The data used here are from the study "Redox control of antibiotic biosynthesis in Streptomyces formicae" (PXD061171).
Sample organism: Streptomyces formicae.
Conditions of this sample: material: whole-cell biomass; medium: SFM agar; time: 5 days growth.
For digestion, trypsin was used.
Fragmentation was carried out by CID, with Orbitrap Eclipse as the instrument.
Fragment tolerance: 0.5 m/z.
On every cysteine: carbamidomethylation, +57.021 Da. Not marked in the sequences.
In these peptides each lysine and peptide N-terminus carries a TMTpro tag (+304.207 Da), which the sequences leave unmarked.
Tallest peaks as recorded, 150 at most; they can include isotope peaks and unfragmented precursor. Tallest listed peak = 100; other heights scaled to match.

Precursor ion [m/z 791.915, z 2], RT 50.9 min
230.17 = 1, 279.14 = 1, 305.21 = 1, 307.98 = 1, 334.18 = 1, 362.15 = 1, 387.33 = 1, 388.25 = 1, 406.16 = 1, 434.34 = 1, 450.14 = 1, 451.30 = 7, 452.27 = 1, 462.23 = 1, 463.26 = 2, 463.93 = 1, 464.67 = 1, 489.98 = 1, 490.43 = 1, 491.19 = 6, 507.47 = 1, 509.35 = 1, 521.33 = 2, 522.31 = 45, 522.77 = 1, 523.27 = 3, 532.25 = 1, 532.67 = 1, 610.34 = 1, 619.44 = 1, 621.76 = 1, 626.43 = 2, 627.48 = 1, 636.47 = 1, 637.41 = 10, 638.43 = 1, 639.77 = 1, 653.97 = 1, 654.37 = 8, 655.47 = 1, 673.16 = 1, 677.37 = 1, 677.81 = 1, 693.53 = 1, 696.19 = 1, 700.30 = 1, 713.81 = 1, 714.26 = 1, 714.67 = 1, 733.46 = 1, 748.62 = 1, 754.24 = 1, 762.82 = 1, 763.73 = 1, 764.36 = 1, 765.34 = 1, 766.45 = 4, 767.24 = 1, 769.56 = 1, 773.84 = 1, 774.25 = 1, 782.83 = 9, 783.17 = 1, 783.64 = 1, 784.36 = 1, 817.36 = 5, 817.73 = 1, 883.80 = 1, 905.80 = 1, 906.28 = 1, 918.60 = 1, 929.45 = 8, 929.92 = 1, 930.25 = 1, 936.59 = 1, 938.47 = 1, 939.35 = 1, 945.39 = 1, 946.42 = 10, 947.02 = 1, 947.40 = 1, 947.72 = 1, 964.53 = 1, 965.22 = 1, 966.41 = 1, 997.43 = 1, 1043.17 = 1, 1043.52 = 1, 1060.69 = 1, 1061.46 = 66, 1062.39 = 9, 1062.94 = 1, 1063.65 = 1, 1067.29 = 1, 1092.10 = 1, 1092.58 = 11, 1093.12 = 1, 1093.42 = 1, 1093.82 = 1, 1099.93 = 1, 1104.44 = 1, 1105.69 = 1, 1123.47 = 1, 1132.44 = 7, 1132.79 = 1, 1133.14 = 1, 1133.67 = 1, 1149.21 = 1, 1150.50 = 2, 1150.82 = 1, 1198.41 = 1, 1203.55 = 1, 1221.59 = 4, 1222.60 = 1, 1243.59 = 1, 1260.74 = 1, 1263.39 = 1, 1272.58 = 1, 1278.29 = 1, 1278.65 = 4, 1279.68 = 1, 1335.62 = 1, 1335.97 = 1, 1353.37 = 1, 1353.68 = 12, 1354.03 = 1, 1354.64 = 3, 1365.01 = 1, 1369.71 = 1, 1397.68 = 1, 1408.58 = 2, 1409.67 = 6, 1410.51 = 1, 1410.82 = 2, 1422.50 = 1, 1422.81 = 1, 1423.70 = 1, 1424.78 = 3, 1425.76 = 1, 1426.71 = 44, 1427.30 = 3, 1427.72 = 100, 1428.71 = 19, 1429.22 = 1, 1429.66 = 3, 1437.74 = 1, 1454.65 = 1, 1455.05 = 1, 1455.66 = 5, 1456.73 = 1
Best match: GEYYEDAK
Probability correct: 0.99
PTMs: only the fixed ones; Elemental formula: C59[13C]14H109N11[15N]4O23; Monoisotopic mass: 1581.8172 Da; Intensity explained: 44%; Backbone bonds with an ion: 7 of 7; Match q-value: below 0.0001; Measured neutral mass: 1581.815 Da; Order not fixed by the main ion series: none
Ion assignments:
y1 451.30
y1 M+1 452.27
b2 491.19
y2 522.31
y3 637.41
y3 M+1 638.43
b3 654.37
b3 M+1 655.47
y4 766.45
prec-H2O^2+ 782.83
b4 817.36
y5 929.45
b5 946.42
b6 1061.46
b6 M+1 1062.39
y6 1092.58
b7 1132.44
y7 1221.59
y7 M+1 1222.60